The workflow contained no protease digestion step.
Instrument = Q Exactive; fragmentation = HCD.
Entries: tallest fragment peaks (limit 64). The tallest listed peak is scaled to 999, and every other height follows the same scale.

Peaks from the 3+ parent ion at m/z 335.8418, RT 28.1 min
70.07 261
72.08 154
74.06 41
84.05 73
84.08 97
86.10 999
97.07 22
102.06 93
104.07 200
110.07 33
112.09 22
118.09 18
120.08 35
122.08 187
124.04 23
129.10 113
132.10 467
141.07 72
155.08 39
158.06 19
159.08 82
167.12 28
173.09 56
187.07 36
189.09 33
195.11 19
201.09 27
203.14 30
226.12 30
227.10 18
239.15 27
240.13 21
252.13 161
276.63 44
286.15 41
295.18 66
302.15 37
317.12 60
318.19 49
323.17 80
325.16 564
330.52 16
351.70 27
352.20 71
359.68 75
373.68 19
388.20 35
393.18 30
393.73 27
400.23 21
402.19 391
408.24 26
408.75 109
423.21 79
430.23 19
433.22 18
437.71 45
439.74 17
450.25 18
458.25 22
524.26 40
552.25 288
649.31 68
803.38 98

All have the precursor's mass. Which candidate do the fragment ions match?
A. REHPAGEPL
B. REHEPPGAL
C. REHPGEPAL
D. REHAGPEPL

Choose B, REHEPPGAL. Matched b and y ions per candidate: 4 for A, 12 for B, 7 for C and 4 for D.

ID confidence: 99%
What each peak is:
132.10 y1+
203.14 y2+
286.15 b2+
423.21 b3+
552.25 b4+
276.63 b4++
649.31 b5+
325.16 b5++
373.68 b6++
803.38 b7+
402.19 b7++
437.71 b8++
393.18 b7-H2O++
524.26 a4+
155.08 internal PG
167.12 internal PP-CO
195.11 internal PP
226.12 internal PGA
227.10 internal EP
252.13 internal PPG
323.17 internal PPGA
70.07 immonium P
84.05 immonium E-H2O
86.10 immonium L/I
102.06 immonium E
110.07 immonium H
112.09 immonium R-NH3